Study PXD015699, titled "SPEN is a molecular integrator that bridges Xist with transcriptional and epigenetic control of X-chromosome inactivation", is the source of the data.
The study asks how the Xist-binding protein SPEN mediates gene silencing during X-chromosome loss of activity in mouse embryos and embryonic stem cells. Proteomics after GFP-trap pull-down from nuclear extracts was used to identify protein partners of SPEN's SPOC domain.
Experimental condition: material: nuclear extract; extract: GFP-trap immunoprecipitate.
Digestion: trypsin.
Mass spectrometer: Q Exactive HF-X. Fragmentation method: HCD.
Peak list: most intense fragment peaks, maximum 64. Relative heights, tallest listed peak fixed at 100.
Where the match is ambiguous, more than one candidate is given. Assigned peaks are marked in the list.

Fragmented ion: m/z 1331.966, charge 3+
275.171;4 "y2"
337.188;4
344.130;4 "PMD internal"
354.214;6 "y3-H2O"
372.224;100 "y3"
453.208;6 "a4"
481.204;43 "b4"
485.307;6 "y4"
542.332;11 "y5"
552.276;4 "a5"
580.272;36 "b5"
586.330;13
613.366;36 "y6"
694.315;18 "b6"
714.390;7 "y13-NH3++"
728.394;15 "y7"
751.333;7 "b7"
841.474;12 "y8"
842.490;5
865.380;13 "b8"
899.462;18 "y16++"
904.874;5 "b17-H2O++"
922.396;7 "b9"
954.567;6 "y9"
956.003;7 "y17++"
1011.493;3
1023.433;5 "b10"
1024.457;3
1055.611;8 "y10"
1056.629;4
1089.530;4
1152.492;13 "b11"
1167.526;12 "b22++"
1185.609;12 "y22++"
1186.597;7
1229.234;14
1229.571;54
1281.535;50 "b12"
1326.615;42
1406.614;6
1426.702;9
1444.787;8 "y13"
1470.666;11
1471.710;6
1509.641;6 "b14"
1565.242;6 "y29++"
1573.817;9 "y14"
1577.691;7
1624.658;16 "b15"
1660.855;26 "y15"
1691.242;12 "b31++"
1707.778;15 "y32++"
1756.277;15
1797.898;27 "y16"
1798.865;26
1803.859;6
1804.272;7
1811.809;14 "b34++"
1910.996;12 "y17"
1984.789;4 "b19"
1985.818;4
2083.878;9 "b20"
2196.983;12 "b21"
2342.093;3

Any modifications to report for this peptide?
Yes, it carries acetylation on the N-terminus.

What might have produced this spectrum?
[+42.0106]-ATEHVNGNGTEEPMDTTSAVIHSENFQTLLDAGLPQK
Probability: 99%

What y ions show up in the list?
y2, y3, y4, y5, y6, y7, y8, y9, y10, y13, y14, y15, y16, y17, y22, y29 and y32.